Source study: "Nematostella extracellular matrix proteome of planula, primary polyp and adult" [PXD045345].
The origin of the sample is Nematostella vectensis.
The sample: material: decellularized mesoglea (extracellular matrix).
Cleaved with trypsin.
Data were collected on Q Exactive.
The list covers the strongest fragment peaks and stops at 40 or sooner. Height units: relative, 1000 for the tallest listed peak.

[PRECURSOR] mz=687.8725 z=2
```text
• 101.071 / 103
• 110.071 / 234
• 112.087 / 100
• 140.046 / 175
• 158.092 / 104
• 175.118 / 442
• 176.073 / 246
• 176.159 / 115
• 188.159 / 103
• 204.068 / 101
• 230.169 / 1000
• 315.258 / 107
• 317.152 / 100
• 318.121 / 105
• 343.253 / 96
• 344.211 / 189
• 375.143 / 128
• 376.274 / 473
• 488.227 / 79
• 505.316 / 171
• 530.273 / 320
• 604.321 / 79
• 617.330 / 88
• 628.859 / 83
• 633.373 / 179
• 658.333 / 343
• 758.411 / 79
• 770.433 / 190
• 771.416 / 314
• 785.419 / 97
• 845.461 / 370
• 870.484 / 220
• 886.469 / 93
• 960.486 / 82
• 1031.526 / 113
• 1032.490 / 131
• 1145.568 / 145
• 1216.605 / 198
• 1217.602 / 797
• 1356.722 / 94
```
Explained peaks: 175.118 y1 +R, 604.321 y5, 845.461 y7 +QI, 960.486 y8 +D, 1031.526 y9 +A, 344.211 b1 +[TMT6plex]-N, 530.273 b3 +AD, 658.333 b4 +Q, 771.416 b5 +I, 870.484 b6 +V, 158.092 y1-NH3, 318.121 y2-NH3, 375.143 y3-NH3, 488.227 y4-NH3, 101.071 Imm-Q, 112.087 Imm-R-NH3, 230.169 whole tag
Top candidate: [TMT6plex]-NADQIVLGC[Carbamidomethyl]R
Chance of being right: 0.99
Modified residues: a TMT 6/10/11-plex tag on the N-terminus and carbamidomethylation on C9; Chemical formula: C54[13C]4H100N17[15N]O18S; Cleavages seen: 7 of 9; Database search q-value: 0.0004; Protein: UspA domain-containing protein (NEMVEDRAFT_v1g246422, A7SNQ4); Taxon: Nematostella vectensis